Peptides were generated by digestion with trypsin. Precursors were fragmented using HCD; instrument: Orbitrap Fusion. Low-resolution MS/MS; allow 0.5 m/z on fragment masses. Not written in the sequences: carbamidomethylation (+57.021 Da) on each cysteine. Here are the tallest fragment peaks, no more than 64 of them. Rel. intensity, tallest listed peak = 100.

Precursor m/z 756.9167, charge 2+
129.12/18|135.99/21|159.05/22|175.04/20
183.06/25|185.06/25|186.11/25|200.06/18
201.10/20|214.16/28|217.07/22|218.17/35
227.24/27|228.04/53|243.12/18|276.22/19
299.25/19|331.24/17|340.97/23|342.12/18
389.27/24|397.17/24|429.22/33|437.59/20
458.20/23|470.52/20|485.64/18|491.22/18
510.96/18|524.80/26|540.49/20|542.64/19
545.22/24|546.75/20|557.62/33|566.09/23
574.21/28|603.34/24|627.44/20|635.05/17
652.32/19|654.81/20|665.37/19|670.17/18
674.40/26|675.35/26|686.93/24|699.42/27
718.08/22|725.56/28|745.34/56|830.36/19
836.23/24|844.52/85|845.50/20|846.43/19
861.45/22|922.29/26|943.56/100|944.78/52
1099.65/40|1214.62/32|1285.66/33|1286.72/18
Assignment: LNADGVVVADEVLAK (very high)
Molecular formula: C66H113N17O23; Theoretical neutral mass: 1511.8195 Da; Share of listed intensity explained: 37%; Bond coverage: 9 of 14; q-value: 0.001
Identified fragments: 129.12 y1-H2O, 200.06 a2 or y2-H2O, 201.10 y2-NH3, 218.17 y2, 228.04 b2, 299.25 b3, 331.24 y3, 397.17 b4-NH3, 652.32 b7-NH3, 674.40 y6, 745.34 y7, 844.52 y8, 845.50 y8 M+1, 943.56 y9, 1099.65 y11, 1214.62 y12, 1285.66 y13, 1286.72 y13 M+1